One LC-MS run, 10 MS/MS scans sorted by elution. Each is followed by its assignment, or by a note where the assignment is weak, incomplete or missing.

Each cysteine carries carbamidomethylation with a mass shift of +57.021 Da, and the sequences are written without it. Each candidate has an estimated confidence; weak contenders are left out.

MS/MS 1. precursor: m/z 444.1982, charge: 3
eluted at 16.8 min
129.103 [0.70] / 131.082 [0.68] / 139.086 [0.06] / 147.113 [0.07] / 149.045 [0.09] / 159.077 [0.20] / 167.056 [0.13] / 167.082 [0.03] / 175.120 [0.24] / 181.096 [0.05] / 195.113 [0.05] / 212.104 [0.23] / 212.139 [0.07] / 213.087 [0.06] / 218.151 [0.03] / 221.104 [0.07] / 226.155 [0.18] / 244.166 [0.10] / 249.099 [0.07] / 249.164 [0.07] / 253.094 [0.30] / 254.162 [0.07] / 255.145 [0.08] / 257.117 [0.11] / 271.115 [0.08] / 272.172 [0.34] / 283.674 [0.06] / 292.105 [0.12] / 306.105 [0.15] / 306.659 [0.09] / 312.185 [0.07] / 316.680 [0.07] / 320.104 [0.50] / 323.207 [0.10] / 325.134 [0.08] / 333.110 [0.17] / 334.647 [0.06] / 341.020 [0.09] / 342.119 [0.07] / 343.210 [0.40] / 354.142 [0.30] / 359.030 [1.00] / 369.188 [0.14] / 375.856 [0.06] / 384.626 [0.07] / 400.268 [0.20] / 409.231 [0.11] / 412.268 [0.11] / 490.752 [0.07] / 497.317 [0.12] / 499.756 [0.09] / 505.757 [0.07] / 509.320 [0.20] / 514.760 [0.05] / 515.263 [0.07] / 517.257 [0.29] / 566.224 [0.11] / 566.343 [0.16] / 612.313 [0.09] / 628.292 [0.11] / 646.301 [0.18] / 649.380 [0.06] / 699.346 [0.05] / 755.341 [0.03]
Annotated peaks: y1 (147.113) | y3 (400.268) | y4 (497.317) | y4²⁺ (249.164) | b2 (253.094) | b3 (354.142) | b5 (566.224) | y1-H2O (129.103) | y5-H3PO4 (566.343) | y5-H3PO4²⁺ (283.674) | b6-H2O²⁺ (325.134)
Leading candidate: HDTPDTS(+79.97)PPRK (95%)
Monoisotopic mass: 1329.5714 Da | Mass error: +1.0 ppm

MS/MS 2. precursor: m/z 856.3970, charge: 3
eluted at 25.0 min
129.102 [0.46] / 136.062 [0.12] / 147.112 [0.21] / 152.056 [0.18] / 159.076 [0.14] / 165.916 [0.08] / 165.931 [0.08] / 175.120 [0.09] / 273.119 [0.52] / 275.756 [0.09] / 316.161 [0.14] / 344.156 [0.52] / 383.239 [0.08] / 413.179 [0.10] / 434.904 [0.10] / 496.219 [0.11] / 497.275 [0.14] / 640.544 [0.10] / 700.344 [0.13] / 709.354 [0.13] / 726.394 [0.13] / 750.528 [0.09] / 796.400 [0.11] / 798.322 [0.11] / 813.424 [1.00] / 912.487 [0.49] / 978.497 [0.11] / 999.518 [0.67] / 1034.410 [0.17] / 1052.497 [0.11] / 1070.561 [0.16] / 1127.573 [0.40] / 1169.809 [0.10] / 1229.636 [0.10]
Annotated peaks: y1 (147.112) | y3 (383.239) | y4 (497.275) | y6 (726.394) | y7 (813.424) | y8 (912.487) | y9 (999.518) | y10 (1070.561) | y11 (1127.573) | y19²⁺ (978.497) | b2 (159.076) | b3 (273.119) | b4 (344.156) | y1-H2O (129.102) | y6-NH3 (709.354) | y7-NH3 (796.400) | b5-H2O (413.179) | a4 (316.161)
Leading candidate: ASNAST(+79.97)PTKGNTETGASVSQTNHVK (55%) / ASNAS(+79.97)TPTKGNTETGASVSQTNHVK (20%) / ASNASTPTKGNT(+79.97)ETGASVSQTNHVK (10%) / ASNASTPT(+79.97)KGNTETGASVSQTNHVK (10%)

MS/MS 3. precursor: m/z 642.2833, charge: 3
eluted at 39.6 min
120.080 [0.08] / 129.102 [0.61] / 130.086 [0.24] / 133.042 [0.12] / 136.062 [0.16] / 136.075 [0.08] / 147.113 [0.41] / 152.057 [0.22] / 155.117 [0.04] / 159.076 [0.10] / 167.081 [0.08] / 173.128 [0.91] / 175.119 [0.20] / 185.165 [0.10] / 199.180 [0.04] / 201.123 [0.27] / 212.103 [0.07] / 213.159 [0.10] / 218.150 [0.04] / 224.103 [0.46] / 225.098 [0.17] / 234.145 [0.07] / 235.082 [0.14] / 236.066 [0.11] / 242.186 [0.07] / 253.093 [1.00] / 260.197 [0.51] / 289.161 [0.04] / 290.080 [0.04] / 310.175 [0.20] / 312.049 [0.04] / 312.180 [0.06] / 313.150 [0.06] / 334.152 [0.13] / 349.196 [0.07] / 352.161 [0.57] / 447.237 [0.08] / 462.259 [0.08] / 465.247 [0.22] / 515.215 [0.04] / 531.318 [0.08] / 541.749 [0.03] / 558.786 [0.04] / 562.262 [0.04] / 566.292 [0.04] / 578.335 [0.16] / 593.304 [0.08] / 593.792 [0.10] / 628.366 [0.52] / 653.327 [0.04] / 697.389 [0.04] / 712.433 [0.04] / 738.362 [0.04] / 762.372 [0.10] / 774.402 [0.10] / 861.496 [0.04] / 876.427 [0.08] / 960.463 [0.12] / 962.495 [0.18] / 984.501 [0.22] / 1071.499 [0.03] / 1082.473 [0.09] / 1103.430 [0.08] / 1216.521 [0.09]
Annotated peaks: y1 (147.113) | y2 (260.197) | y4 (462.259) | b2 (253.093) | b3 (352.161) | b4 (465.247) | b5 (578.335) | b6 (738.362) | y1-H2O (129.102) | y1-NH3 (130.086) | y2-H2O (242.186) | y7-H3PO4 (774.402) | y9-H3PO4 (960.463) | b2-H2O (235.082) | b3-H2O (334.152) | b4-H2O (447.237) | a2 (225.098) | imm. C(cam) (133.042)
Leading candidate: DHVLLCEGEDS(+79.97)KSDLK (95%)
Monoisotopic mass: 1923.8285 Da | Mass error: -0.2 ppm

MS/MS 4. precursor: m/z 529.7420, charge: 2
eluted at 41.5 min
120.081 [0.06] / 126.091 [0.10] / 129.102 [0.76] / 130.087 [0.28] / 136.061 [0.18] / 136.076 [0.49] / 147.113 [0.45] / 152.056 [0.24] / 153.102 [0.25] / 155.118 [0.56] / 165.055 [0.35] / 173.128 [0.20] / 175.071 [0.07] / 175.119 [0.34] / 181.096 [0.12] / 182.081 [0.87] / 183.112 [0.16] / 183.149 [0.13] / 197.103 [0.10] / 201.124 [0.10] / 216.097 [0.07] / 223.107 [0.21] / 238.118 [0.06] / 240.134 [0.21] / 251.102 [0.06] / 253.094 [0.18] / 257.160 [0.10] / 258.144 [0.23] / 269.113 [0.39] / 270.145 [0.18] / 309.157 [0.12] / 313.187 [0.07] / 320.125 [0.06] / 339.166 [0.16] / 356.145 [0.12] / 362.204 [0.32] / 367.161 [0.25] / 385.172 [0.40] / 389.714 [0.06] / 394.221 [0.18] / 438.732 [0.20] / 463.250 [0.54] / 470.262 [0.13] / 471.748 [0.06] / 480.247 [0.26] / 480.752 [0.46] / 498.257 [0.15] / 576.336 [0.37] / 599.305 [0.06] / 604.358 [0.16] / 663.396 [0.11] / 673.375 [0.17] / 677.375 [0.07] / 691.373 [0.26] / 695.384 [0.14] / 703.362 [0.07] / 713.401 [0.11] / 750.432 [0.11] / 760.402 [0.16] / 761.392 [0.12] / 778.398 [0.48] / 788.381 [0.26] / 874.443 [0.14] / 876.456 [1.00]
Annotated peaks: y1 (147.113) | y3 (362.204) | y4 (463.250) | y5 (576.336) | y7 (778.398) | y1-H2O (129.102) | y1-NH3 (130.087) | y2-H2O (257.160) | y2-NH3 (258.144) | y8-NH3 (874.443) | b2-H3PO4 (183.112) | b3-H3PO4 (270.145) | b4-H3PO4 (385.172) | b5-H3PO4 (498.257) | b6-H3PO4 (599.305) | a2 (253.094) | parent-H3PO4²⁺ (480.752)
Leading candidate: S(+79.97)LSDLTSQK (99%)
Monoisotopic mass: 1057.4693 Da | Mass error: +0.2 ppm

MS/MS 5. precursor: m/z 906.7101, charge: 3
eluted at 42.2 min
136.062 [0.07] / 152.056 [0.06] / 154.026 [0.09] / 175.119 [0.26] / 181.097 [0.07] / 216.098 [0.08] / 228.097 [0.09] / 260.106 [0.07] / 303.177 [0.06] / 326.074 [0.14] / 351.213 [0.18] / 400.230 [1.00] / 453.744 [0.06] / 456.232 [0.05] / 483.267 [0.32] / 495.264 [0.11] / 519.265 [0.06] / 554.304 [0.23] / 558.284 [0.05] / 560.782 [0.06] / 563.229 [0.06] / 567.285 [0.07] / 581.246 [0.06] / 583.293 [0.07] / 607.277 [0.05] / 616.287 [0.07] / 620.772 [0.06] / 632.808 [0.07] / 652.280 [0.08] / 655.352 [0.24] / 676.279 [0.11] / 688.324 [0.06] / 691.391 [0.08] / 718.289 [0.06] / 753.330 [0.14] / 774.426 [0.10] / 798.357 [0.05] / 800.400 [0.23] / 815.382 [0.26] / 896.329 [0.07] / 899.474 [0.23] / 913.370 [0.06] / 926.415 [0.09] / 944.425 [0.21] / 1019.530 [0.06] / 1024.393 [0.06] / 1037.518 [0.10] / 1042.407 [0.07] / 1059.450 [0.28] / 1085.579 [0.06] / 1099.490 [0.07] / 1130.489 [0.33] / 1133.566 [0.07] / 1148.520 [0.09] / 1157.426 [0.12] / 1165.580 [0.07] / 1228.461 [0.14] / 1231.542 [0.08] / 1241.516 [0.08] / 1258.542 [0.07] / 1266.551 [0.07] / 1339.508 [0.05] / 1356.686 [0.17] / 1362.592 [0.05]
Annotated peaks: y1 (175.119) | y2 (303.177) | y3 (400.230) | y4 (581.246) | y5 (652.280) | y6 (753.330) | y7 (913.370) | y8 (1042.407) | y9 (1157.426) | y10 (1228.461) | b3 (326.074) | b6 (676.279) | b12 (1231.542) | b13 (1362.592) | y4-H3PO4 (483.267) | y4-H2O (563.229) | y5-H3PO4 (554.304) | y6-H3PO4 (655.352) | y7-H3PO4 (815.382) | y7-NH3 (896.329) | y8-H3PO4 (944.425) | y8-H2O (1024.393) | y9-H3PO4 (1059.450) | y10-H3PO4 (1130.489) | y11-H3PO4 (1258.542) | y11-NH3 (1339.508) | b3-H3PO4 (228.097) | b11-H3PO4 (1019.530) | b11-H2O (1099.490) | b12-H3PO4 (1133.566) | b12-H3PO4²⁺ (567.285) | b12-H2O²⁺ (607.277) | b13-H3PO4²⁺ (632.808) | int(TN) (216.098) | int(MQ) (260.106) | int(PPR) (351.213) | int(PRPGS) (495.264)
Leading candidate: SGT(+79.97)PPRPGSVTNMQADECTAT(+79.97)PQR (80%) / S(+79.97)GTPPRPGSVTNMQADECTAT(+79.97)PQR (20%)

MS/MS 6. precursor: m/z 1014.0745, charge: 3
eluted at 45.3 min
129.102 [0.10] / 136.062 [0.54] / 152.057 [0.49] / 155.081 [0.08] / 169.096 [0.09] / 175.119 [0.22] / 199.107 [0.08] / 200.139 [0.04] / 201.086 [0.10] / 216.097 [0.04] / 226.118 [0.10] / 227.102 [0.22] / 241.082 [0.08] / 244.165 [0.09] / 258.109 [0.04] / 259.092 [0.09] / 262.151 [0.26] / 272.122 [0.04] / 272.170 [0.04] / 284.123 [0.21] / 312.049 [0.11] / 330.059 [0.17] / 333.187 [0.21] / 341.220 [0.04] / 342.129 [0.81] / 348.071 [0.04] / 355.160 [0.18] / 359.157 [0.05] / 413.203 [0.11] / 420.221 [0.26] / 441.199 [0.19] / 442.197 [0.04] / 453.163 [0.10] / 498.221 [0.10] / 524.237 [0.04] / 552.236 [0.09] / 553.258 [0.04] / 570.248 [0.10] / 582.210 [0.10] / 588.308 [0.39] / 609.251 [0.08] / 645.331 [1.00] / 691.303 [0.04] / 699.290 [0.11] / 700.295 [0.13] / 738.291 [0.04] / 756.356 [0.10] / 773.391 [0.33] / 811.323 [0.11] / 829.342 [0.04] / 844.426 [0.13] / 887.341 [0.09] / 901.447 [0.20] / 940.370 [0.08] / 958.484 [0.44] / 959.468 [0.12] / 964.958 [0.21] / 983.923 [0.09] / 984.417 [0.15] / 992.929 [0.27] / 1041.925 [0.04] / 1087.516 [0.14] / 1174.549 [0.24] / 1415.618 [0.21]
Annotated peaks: y1 (175.119) | y2 (262.151) | y3 (333.187) | y4 (420.221) | y6 (588.308) | y7 (645.331) | y8 (773.391) | y9 (844.426) | y10 (901.447) | y12 (1087.516) | y13 (1174.549) | y22²⁺ (1041.925) | b2 (259.092) | b6 (699.290) | b8 (887.341) | y8-NH3 (756.356) | y16-H3PO4 (1415.618) | y22-H3PO4²⁺ (992.929) | b2-H2O (241.082) | b5-H2O (582.210) | b7-H2O (738.291) | b9-H2O (940.370) | int(PG) (155.081) | int(AP) (169.096) | int(EP-CO) (199.107) | int(EA) (201.086) | int(SQ) (216.097) | int(APG) (226.118) | int(EP) (227.102) | int(GEA) (258.109) | int(DVG) (272.122) | int(PGE) (284.123) | int(PED) (342.129) | int(APGE) (355.160) | int(PEDV) (441.199) | int(PEDVG) (498.221) | int(PGEASQ) (570.248)
Leading candidate: EEPEDVGMAPGEASQGS(+79.97)DSEGGAQGPASASR (85%) / EEPEDVGMAPGEAS(+79.97)QGSDSEGGAQGPASASR (10%)
Monoisotopic mass: 3039.2037 Da | Mass error: -0.7 ppm

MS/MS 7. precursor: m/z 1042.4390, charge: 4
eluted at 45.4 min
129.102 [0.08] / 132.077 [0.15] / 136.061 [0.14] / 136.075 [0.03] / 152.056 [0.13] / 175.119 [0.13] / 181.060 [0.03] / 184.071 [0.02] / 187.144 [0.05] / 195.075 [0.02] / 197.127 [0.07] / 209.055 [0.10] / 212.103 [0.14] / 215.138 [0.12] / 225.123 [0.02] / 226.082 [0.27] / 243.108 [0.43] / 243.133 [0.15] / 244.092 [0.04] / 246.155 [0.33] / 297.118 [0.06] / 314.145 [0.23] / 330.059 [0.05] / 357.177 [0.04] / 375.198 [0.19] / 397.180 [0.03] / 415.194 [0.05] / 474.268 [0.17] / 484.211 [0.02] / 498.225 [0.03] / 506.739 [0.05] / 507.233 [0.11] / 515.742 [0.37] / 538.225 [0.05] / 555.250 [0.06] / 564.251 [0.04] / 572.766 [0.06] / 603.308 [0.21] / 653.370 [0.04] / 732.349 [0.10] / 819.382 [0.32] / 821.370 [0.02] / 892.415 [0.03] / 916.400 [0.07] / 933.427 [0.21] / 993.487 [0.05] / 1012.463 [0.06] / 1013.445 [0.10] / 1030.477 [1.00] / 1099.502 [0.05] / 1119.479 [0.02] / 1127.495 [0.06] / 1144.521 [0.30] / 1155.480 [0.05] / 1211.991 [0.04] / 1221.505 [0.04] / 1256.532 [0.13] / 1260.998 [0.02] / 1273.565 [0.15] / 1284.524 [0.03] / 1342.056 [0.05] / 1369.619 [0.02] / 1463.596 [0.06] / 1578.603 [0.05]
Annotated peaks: y1 (175.119) | y2 (246.155) | y3 (375.198) | y4 (474.268) | y5 (603.308) | y6 (732.349) | y7 (819.382) | y8 (933.427) | y9 (1030.477) | y9²⁺ (515.742) | y10 (1144.521) | y10²⁺ (572.766) | y11 (1273.565) | b2 (243.108) | b3 (314.145) | b4 (415.194) | b11 (1119.479) | b14 (1463.596) | b15 (1578.603) | y8-NH3 (916.400) | y9-H2O (1012.463) | y9-NH3 (1013.445) | y9-H2O²⁺ (506.739) | y9-NH3²⁺ (507.233) | y10-NH3 (1127.495) | y10-NH3²⁺ (564.251) | y11-NH3 (1256.532) | y12-NH3 (1369.619) | b2-NH3 (226.082) | b3-NH3 (297.118) | b4-H2O (397.180) | b5-H2O (484.211) | b6-H2O (555.250) | b25-H3PO4²⁺ (1342.056) | int(TI-CO) (187.144) | int(TI-H2O) (197.127) | int(NP) (212.103) | int(TI) (215.138) | int(IE-H2O) (225.123) | int(IE) (243.133) | int(DQ) (244.092) | int(LEN) (357.177) | imm. Y (136.075)
Leading candidate: NQATSASSEKDNDDDQS(+79.97)DKGTYTIELENPNSEEVEAR (50%) / NQATSASSEKDNDDDQSDKGTYT(+79.97)IELENPNSEEVEAR (25%) / NQATSASSEKDNDDDQSDKGT(+79.97)YTIELENPNSEEVEAR (20%)

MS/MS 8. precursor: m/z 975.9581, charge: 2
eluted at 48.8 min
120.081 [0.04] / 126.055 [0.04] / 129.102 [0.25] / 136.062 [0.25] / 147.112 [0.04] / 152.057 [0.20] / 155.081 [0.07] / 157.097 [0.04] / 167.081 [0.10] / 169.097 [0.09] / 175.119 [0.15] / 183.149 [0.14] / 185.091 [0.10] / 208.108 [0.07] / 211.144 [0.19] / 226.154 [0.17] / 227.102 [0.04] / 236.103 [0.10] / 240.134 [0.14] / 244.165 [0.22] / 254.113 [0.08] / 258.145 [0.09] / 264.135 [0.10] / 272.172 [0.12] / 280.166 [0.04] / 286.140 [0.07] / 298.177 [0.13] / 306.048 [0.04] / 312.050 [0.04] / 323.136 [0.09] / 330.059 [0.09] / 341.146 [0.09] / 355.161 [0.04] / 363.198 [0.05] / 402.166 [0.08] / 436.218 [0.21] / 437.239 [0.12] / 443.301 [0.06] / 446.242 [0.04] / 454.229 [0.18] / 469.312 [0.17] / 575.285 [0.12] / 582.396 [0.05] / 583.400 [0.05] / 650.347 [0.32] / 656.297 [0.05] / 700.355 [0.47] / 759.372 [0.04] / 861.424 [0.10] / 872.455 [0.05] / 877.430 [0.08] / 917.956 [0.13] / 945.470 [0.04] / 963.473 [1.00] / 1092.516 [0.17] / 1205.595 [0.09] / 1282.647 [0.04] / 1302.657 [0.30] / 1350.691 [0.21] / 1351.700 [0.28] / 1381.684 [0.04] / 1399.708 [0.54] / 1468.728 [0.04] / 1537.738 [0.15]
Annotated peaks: y1 (175.119) | y3 (363.198) | y6 (650.347) | y9 (963.473) | y10 (1092.516) | y11 (1205.595) | y12 (1302.657) | y13 (1399.708) | y13²⁺ (700.355) | b2 (211.144) | b3 (298.177) | y9-H2O (945.470) | y13-H2O (1381.684) | y14-H3PO4 (1468.728) | b3-H2O (280.166) | b5-H3PO4 (454.229) | a2 (183.149) | int(PS-CO) (157.097) | int(PS-H2O) (167.081) | int(PS) (185.091) | int(EP) (227.102) | int(PPLE) (437.239)
Leading candidate: LPSSS(+79.97)PPLEPTDTSVTSR (80%) / LPSS(+79.97)SPPLEPTDTSVTSR (10%)

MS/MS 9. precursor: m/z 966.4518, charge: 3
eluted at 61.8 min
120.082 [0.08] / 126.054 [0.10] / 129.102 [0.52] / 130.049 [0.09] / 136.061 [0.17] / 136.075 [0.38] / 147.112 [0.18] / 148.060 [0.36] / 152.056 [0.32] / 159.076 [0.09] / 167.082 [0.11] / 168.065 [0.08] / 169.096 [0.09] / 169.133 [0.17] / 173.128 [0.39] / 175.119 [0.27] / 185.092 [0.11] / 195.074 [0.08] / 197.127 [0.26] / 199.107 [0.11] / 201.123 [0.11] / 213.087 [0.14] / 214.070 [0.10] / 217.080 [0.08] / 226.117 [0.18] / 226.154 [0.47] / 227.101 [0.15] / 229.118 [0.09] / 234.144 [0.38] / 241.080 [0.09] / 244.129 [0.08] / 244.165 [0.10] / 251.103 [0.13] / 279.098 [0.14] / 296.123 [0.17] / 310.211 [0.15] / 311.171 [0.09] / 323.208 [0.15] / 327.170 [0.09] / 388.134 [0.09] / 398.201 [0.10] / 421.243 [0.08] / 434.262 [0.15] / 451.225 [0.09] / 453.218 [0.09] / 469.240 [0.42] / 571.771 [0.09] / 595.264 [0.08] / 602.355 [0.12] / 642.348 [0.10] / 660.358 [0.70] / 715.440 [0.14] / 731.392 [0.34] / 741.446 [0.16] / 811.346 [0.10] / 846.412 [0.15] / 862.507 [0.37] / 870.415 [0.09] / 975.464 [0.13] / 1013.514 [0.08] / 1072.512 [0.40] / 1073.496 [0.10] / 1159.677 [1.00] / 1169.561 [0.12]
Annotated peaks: y1 (147.112) | y2 (234.144) | y4 (434.262) | y6 (660.358) | y7 (731.392) | y8 (846.412) | y9 (975.464) | y10 (1072.512) | b2 (201.123) | y1-H2O (129.102) | y6-H2O (642.348) | b5-H2O (398.201) | b6-H2O (469.240) | a2 (173.128) | int(GAP) (226.117) | int(PVI) (310.211) | imm. Y (136.075)
Leading candidate: SLGTGAPVIESPYGESIS(+79.97)PEDAPESISK (50%) / SLGTGAPVIES(+79.97)PYGESISPEDAPESISK (20%) / SLGTGAPVIESPYGES(+79.97)ISPEDAPESISK (10%)

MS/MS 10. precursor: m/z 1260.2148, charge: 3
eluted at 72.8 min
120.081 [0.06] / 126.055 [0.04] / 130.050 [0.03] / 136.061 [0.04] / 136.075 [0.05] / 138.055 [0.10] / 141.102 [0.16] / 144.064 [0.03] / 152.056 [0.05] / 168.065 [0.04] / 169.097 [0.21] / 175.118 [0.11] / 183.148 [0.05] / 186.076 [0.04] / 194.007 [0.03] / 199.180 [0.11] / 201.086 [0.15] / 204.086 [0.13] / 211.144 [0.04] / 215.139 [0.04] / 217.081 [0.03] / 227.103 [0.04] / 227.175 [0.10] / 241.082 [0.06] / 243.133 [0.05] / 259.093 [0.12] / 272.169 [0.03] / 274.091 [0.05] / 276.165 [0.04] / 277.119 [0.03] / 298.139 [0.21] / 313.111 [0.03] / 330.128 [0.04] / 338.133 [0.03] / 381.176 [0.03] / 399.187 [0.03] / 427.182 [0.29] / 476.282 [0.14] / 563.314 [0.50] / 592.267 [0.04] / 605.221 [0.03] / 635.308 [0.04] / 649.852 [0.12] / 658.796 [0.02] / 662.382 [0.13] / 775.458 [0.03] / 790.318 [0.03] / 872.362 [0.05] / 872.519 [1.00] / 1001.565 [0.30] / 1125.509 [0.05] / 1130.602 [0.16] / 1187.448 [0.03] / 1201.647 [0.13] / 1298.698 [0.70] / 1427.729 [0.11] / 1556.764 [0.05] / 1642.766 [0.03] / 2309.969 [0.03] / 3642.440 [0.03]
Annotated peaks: y1 (175.118) | y2 (276.165) | y4 (476.282) | y5 (563.314) | y6 (662.382) | y7 (775.458) | y8 (872.519) | y9 (1001.565) | y10 (1130.602) | y11 (1201.647) | y12 (1298.698) | y12²⁺ (649.852) | y13 (1427.729) | y14 (1556.764) | b2 (227.175) | a2 (199.180) | int(PA-CO) (141.102) | int(PA) (169.097) | int(PL-CO) (183.148) | int(AE) (201.086) | int(PL) (211.144) | int(IT) (215.139) | int(DT) (217.081) | int(EP) (227.103) | int(EE-H2O) (241.082) | int(EL) (243.133) | int(EE) (259.093) | int(FE) (277.119) | int(EPA) (298.139) | int(AEE) (330.128) | int(EEPA) (427.182) | imm. F (120.081) | imm. Y (136.075)
Leading candidate: LIS(+79.97)DFEDTDGEGGAYTDNELEEPAEEPLVSSITR (60%) / LISDFEDT(+79.97)DGEGGAYTDNELEEPAEEPLVSSITR (15%) / LISDFEDTDGEGGAYT(+79.97)DNELEEPAEEPLVSSITR (10%)

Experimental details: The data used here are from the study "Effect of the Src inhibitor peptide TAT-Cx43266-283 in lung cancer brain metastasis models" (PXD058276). The sample derives from Mus musculus. Sample conditions: extract: phosphopeptides (titanium dioxide enrichment). Protein cleavage by trypsin. The experiment used Q Exactive as its mass spectrometer.